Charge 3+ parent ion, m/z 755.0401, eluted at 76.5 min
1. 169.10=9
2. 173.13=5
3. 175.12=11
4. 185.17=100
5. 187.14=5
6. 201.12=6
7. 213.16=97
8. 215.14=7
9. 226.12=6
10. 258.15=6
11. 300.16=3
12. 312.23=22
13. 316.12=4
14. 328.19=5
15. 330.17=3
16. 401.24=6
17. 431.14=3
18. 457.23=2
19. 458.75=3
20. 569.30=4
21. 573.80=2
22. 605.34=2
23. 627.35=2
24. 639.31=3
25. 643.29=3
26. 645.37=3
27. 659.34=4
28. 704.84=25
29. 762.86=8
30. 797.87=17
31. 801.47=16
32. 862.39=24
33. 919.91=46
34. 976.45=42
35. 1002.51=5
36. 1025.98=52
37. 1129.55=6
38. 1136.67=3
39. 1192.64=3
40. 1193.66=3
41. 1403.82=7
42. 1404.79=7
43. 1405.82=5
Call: LVVLDEADMMTEDAQSALRR (prob. 0.99)
Theoretical neutral mass: 2262.0984 Da; Precursor mass error: +0.0 ppm; Share of listed intensity explained: 82%; Measured neutral mass: 2262.098 Da
Annotated peaks:
1. 169.10=9 [?]
2. 173.13=5 [?]
3. 175.12=11 [y1]
4. 185.17=100 [a2]
5. 187.14=5 [?]
6. 201.12=6 [?]
7. 213.16=97 [b2]
8. 215.14=7 [?]
9. 226.12=6 [?]
10. 258.15=6 [?]
11. 300.16=3 [?]
12. 312.23=22 [b3]
13. 316.12=4 [int. DEA]
14. 328.19=5 [int. VLD]
15. 330.17=3 [?]
16. 401.24=6 [y7 2+]
17. 431.14=3 [int. DEAD]
18. 457.23=2 [int. VLDE]
19. 458.75=3 [y8 2+]
20. 569.30=4 [?]
21. 573.80=2 [y10 2+]
22. 605.34=2 [?]
23. 627.35=2 [?]
24. 639.31=3 [y11 2+]
25. 643.29=3 [?]
26. 645.37=3 [?]
27. 659.34=4 [?]
28. 704.84=25 [y12 2+]
29. 762.86=8 [?]
30. 797.87=17 [y14 2+]
31. 801.47=16 [y7]
32. 862.39=24 [y15 2+]
33. 919.91=46 [y16 2+]
34. 976.45=42 [y17 2+]
35. 1002.51=5 [?]
36. 1025.98=52 [y18 2+]
37. 1129.55=6 [y10-NH3]
38. 1136.67=3 [?]
39. 1192.64=3 [?]
40. 1193.66=3 [?]
41. 1403.82=7 [?]
42. 1404.79=7 [?]
43. 1405.82=5 [?]

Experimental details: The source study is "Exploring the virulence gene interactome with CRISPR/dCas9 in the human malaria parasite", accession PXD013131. Organism(s): Plasmodium falciparum 3D7. The sample: strain: 3D7. Enzyme used for proteolysis: trypsin. Acquired on Q Exactive HF-X with HCD.